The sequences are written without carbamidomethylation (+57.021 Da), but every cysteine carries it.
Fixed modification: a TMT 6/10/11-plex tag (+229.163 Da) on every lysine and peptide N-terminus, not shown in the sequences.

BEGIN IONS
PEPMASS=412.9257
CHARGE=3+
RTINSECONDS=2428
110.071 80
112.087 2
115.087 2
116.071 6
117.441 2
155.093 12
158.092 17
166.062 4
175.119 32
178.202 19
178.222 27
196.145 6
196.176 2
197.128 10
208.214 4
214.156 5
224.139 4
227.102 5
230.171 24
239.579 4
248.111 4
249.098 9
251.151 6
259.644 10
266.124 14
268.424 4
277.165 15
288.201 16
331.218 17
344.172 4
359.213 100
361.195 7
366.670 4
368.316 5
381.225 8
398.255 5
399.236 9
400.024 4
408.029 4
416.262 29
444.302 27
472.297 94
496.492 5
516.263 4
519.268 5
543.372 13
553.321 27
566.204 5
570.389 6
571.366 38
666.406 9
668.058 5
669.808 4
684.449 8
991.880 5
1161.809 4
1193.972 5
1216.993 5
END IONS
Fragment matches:
y1	175.119
y2	288.201
y3	416.262
y4	553.321
y4++	277.165
y5	666.406
b1	359.213
b2	472.297
b3	571.366
b4	684.449
y1-NH3	158.092
y3-NH3	399.236
a1	331.218
a2	444.302
a3	543.372
internal LH	251.151
internal HQ	266.124
Imm-H	110.071
Imm-R-NH3	112.087
whole tag	230.171
Best hit: ELVLHQLR
Chance of being right: 99%
Alternatives: none close
Elemental formula: C53[13C]4H98N15[15N]O14
Precursor mass error: -0.0 ppm
Backbone bonds with an ion: 7 of 7
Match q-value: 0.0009
Observed mass: 1235.755 Da
Specificity: one end was not made by the enzyme
Stretches of unproven order: none

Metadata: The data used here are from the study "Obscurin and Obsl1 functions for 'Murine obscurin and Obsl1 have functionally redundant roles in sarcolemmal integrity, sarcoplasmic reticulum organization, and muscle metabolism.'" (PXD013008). Source organism: Mus musculus. Sample details: run type: fraction series; material: tibialis anterior muscle. Protease: trypsin. Run on LTQ Orbitrap Elite, fragmented with HCD.